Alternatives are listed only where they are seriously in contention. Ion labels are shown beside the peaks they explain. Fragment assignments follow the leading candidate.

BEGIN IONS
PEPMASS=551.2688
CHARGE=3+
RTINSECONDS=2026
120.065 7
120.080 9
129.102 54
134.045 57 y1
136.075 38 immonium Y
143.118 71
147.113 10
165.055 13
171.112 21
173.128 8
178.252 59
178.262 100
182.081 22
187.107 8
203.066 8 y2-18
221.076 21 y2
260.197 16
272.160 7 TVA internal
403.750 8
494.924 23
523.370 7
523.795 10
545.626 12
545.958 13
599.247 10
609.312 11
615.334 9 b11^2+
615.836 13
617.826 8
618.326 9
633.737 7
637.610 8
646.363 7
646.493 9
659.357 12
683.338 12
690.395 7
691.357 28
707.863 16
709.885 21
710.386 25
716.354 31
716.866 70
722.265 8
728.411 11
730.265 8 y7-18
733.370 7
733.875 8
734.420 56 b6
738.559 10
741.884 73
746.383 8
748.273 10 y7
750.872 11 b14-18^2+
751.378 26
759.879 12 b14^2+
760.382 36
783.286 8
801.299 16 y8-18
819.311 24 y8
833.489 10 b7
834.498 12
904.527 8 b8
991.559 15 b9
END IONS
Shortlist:
#1 YLRVTTVASHTSDSD (0.99)
Modifications: none
Error: -0.2 ppm
Share of listed intensity explained: 24%
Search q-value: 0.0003
Source protein: Clusterin (CLU, P10909)
Neutral mass: 1650.785 Da

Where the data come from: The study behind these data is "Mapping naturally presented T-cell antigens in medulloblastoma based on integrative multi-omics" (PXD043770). Origin (species): Homo sapiens. Measurement was carried out with no protease digestion. Acquisition details: instrument Orbitrap Fusion Lumos, fragmentation HCD.